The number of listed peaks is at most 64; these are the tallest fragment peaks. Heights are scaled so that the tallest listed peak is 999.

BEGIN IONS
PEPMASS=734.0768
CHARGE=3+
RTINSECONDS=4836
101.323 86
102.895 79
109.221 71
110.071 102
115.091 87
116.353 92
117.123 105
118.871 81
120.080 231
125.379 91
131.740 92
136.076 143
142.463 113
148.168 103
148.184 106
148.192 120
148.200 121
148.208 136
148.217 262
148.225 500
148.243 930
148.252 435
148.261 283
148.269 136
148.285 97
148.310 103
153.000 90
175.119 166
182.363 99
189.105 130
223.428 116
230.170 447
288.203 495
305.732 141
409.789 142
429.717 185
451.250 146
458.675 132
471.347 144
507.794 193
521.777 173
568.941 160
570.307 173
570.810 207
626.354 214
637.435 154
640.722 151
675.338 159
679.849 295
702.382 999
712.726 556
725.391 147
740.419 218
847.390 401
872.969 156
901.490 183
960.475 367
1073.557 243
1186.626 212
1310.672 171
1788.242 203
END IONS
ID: LK[TMT6plex]DNSNIILLGDSQGDIR 0.99
PTMs: a TMT 6/10/11-plex tag on K2
Monoisotopic mass: 2199.2062 Da
Precursor mass error: +1.1 ppm
Matched intensity: 26%
Bond coverage: 9 of 17
Protein: 5'-nucleotidase (NT5C3A, A0ABI7WGX9)
Order taken from the database: L1-K2, D3-N6, G11-D12, S13-D16
Annotated peaks: y1 175.119, whole tag 230.170, y2 288.203, b6++ 451.250, b2 471.347, b7++ 507.794, y5-H2O 570.307, y6 675.338, y8 847.390, b6 901.490, y9 960.475, y10 1073.557, y11 1186.626

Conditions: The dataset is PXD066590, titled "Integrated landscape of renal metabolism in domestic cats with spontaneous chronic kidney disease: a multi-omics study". Organism(s): Felis catus. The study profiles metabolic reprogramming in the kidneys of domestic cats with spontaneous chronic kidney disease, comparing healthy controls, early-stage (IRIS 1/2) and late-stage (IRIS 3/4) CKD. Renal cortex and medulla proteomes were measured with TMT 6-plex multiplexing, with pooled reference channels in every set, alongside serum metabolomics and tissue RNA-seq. The sample: material: kidney medulla. Enzymatic digestion was performed using trypsin. Instrument used: Orbitrap Fusion Lumos.